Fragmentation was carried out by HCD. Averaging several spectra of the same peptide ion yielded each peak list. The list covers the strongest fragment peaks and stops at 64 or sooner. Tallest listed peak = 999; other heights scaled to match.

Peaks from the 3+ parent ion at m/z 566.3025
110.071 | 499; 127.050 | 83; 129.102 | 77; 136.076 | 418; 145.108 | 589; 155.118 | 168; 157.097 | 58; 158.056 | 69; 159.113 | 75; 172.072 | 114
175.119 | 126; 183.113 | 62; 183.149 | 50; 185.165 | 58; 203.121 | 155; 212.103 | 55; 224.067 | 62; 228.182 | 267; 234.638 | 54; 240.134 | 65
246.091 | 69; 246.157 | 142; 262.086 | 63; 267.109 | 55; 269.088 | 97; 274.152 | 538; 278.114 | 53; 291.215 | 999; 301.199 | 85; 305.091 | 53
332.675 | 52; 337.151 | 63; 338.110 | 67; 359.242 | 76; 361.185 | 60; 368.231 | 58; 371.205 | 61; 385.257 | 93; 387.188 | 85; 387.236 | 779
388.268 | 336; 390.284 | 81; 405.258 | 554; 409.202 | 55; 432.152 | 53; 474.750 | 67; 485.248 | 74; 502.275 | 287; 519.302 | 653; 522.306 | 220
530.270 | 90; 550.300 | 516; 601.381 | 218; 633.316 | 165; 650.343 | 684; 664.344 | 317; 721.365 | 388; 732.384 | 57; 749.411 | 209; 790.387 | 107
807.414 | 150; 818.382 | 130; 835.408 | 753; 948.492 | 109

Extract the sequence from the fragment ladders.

Precursor: m/z 566.3025; charge: 3+; neutral mass: 1695.886 Da.

In the y series, reading runs from the C-terminus and begins at water plus a proton (19.018):
y1 291.215: +272.197 = K(+144.10)
y2 405.258: +114.043 = N
y3 519.302: +114.044 = N
y4 650.343: +131.041 = M
y5 749.411: +99.068 = V
Subtract the last y ion from the whole peptide (MH+): 947.48 = a gap that this step does not resolve

Take a proton (1.007) as the start and read the b series from the N-terminus:
b1 274.152: +273.145 = E with the terminal +144.10
b2 387.236: +113.084 = L/I
b3 550.300: +163.064 = Y
b4 664.344: +114.044 = N
b5 721.365: +57.021 = G
b6 835.408: +114.043 = N
b7 948.492: +113.084 = L/I

Match = [iTRAQ4plex]-ELYNGNIVMNNK[iTRAQ4plex], mass (calc.) = 1695.886 Da. Telling L from I takes more than these masses.

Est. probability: 0.99
Explained peaks:
291.215  y1
405.258  y2
519.302  y3
650.343  y4
749.411  y5
274.152  b1
387.236  b2
550.300  b3
664.344  b4
721.365  b5
835.408  b6
948.492  b7
502.275  y3-NH3
633.316  y4-NH3
732.384  y5-NH3
818.382  b6-NH3
246.157  a1
359.242  a2
522.306  a3
807.414  a6
172.072  internal NG
246.091  internal MN
278.114  internal YN
136.076  imm. Y
145.108  cleaved tag